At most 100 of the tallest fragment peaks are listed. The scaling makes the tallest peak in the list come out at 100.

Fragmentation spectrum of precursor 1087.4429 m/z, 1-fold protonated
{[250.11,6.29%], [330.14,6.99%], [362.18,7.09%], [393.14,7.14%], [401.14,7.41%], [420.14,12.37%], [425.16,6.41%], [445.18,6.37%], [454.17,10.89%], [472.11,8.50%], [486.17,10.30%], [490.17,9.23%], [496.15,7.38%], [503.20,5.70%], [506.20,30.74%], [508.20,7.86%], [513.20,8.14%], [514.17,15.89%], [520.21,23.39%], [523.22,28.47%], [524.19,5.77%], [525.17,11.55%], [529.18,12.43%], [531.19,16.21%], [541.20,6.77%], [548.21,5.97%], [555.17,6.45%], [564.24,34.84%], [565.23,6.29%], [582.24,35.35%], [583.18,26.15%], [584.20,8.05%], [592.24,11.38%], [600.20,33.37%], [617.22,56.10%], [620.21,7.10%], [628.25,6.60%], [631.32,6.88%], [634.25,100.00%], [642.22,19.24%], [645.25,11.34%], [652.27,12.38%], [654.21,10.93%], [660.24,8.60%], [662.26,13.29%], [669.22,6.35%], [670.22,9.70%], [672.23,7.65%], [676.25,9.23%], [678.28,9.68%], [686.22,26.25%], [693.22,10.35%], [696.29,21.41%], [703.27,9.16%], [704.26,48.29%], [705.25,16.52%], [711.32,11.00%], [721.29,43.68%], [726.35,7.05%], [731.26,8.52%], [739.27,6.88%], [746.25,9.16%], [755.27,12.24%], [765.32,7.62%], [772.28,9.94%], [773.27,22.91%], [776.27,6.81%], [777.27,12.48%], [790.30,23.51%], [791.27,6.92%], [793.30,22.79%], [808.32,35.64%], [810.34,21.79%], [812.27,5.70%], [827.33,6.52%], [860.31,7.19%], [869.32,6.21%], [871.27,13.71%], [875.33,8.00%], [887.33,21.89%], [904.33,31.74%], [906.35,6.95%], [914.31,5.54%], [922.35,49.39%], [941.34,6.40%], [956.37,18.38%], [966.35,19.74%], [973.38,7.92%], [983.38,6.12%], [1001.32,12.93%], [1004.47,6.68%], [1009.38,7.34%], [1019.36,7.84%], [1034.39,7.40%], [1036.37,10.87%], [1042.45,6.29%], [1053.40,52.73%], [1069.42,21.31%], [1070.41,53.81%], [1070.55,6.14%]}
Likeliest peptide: NYNNQSSNF (near certain, 99%)
Share of listed intensity explained: 47%
Backbone bonds with an ion: 8 of 8
Neutral mass: 1086.436 Da
Residues the ladder does not order: none
Marked peaks: {"250.11": "a_2", "454.17": "y_4", "506.20": "b_4", "520.21": "int YNNQ", "564.24": "y_5-H2O", "565.23": "y_5-NH3", "582.24": "y_5", "617.22": "b_5-NH3", "634.25": "b_5", "678.28": "y_6-H2O", "696.29": "y_6", "703.27": "b_6-H2O", "704.26": "b_6-NH3", "721.29": "b_6", "790.30": "b_7-H2O", "791.27": "b_7-NH3", "793.30": "y_7-NH3", "808.32": "b_7", "810.34": "y_7", "904.33": "b_8-H2O", "922.35": "b_8", "956.37": "y_8-NH3", "973.38": "y_8", "1069.42": "parent-H2O", "1070.41": "parent-NH3"}

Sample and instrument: Sample origin: Homo sapiens. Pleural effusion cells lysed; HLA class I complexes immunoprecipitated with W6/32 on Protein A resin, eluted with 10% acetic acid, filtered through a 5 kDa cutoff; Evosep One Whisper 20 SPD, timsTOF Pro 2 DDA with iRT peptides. Sample details: material: pleural effusion cells; clinical group: epithelioid malignant pleural mesothelioma; extract: HLA class I peptides (W6/32 immunoprecipitation). A protease was not used on the sample before the peptides were measured. Instrument: Bruker Daltonics timsTOF series.